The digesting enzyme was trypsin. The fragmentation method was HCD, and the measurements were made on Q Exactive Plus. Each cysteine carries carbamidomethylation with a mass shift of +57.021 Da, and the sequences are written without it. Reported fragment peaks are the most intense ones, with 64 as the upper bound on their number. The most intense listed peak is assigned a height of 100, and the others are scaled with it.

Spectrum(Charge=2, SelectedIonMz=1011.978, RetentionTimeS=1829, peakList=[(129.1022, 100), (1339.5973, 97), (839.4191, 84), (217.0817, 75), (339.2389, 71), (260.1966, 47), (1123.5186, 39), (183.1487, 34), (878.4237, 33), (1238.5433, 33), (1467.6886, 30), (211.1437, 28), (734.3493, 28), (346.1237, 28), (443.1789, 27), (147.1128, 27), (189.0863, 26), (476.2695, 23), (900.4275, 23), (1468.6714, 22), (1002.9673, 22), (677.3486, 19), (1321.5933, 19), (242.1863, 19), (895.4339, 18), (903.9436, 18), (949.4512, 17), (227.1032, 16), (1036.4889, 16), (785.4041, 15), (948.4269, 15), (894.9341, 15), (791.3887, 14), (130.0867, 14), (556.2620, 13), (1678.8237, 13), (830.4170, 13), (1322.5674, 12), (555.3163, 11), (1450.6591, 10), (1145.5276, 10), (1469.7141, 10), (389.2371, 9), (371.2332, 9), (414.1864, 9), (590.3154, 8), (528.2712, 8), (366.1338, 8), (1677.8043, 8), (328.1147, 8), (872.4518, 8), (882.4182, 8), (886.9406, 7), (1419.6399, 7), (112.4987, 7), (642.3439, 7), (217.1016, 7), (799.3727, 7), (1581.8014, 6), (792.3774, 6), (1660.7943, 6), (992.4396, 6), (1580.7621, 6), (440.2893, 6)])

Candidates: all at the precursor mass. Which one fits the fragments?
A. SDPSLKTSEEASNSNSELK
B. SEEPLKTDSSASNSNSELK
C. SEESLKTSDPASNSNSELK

The peptide is SEEPLKTDSSASNSNSELK (B).

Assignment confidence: confident
Matched peaks: 129.1022 -> y1-18, 130.0867 -> y1-17, 147.1128 -> y1, 183.1487 -> int PL-28, 189.0863 -> a2, 211.1437 -> int PL, 217.0817 -> b2, 227.1032 -> int EP, 242.1863 -> y2-18, 260.1966 -> y2, 328.1147 -> b3-18, 339.2389 -> int PLK, 346.1237 -> b3, 371.2332 -> y3-18, 389.2371 -> y3, 440.2893 -> int PLKT, 443.1789 -> b4, 476.2695 -> y4, 555.3163 -> int PLKTD, 556.2620 -> b5, 590.3154 -> y5, 642.3439 -> int PLKTDS, 677.3486 -> y6, 734.3493 -> y14^2+, 785.4041 -> b7, 791.3887 -> y7, 830.4170 -> y16-18^2+, 839.4191 -> y16^2+, 878.4237 -> y8, 882.4182 -> b8-18, 894.9341 -> y17-18^2+, 895.4339 -> y17-17^2+, 900.4275 -> b8, 903.9436 -> y17^2+, 949.4512 -> y9, 1002.9673 -> parent-18^2+, 1036.4889 -> y10, 1123.5186 -> y11, 1145.5276 -> b11, 1238.5433 -> y12, 1321.5933 -> y13-18, 1322.5674 -> y13-17, 1339.5973 -> y13, 1450.6591 -> y14-17, 1467.6886 -> y14, 1580.7621 -> y15, 1660.7943 -> y16-17, 1677.8043 -> y16